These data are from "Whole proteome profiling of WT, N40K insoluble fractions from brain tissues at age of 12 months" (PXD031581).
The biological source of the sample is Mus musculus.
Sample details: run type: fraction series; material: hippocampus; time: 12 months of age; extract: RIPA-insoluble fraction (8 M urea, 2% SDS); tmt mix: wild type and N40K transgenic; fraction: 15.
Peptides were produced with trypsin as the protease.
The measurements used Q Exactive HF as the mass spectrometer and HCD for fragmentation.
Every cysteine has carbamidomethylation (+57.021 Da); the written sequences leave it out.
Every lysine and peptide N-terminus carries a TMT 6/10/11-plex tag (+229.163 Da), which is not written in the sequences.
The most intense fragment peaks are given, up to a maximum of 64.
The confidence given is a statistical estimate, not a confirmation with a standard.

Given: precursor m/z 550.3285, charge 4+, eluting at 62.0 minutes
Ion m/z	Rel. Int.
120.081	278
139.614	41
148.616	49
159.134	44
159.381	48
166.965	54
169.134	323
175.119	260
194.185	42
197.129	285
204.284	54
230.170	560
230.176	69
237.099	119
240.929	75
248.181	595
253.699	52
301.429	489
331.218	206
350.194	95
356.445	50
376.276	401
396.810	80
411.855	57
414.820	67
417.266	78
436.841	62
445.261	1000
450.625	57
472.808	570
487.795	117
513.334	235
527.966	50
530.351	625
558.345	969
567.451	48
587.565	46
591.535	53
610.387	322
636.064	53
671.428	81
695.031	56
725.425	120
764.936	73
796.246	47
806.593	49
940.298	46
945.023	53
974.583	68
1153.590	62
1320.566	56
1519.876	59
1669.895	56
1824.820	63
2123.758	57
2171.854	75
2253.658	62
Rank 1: TNIIPVIEDARHPHK
How sure: 0.99
PTMs: only the fixed ones | Chemical formula: C93[13C]8H166N26[15N]2O26 | Calculated monoisotopic mass: 2197.2737 Da | Mass error: +5.1 ppm | Bonds covered: 8 of 14 | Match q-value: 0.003 | From protein: rRNA 2'-O-methyltransferase fibrillarin (Fbl, P35550) | Residues: 214-228 | Protein's organism: Mus musculus | Precursor neutral mass: 2197.285 Da | Stretches of unproven order: P5-D9, A10-H12
Explained peaks:
376.28,y1
513.33,y2
610.39,y3
974.58,y6
487.80,y6++
331.22,b1
445.26,b2
558.35,b3
671.43,b4
417.27,a2
530.35,a3
169.13,internal PV-CO
197.13,internal PV
230.17,tag ion